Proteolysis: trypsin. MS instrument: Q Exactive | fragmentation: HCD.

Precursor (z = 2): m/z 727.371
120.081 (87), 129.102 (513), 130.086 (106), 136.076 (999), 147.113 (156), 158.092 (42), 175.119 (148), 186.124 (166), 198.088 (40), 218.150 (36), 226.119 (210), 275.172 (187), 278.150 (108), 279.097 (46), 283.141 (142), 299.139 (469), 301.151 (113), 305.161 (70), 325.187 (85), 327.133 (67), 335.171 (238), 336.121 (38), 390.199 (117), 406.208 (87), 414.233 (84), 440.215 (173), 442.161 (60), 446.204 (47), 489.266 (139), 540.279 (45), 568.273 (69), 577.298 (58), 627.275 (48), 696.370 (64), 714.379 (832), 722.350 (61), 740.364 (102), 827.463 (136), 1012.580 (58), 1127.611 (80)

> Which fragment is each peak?
129.102 [y1-H2O] | 130.086 [y1-NH3] | 136.076 [imm Y] | 147.113 [y1] | 186.124 [internal GK] | 218.150 [y2] | 226.119 [internal PQ] | 275.172 [y3] | 279.097 [internal YD] | 299.139 [a2] | 301.151 [internal DGK] | 325.187 [internal PQV] | 327.133 [b2] | 336.121 [internal YDG] | 390.199 [y4] | 414.233 [y8(2+)] | 440.215 [internal PQVD] | 442.161 [b3] | 489.266 [y5] | 568.273 [internal PQVDGA] | 627.275 [b5] | 696.370 [y7-H2O] | 714.379 [y7] | 722.350 [b6-H2O] | 740.364 [b6] | 827.463 [y8] | 1012.580 [y10] | 1127.611 [y11]

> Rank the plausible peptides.
1) YYDGKIPQVDGAK (0.99)